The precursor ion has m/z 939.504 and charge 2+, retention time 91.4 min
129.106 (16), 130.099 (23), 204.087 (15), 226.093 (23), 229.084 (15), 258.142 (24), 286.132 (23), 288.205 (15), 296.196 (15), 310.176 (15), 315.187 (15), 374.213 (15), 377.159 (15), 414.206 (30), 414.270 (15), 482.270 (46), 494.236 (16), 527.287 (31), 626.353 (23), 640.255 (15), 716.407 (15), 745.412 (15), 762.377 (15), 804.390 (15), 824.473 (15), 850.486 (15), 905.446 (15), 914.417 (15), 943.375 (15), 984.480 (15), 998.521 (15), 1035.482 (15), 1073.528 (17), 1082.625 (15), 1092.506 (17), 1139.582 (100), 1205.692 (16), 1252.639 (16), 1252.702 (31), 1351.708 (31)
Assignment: LGAGEVVIGDGGFVFALEK
ID confidence: weak, 60%
Measured neutral mass: 1876.993 Da
Peak assignments:
y2-H2O+ 258.142
b6+ 527.287
b7+ 626.353
y11+ 1139.582
y12+ 1252.639
y13+ 1351.708

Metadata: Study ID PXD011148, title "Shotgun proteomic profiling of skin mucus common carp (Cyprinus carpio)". The sample is from Cyprinus carpio. Recorded for this sample: material: skin mucus; treatment: non-exposed control; group: non-exposed control. Digested with trypsin. Spectra from TripleTOF 5600.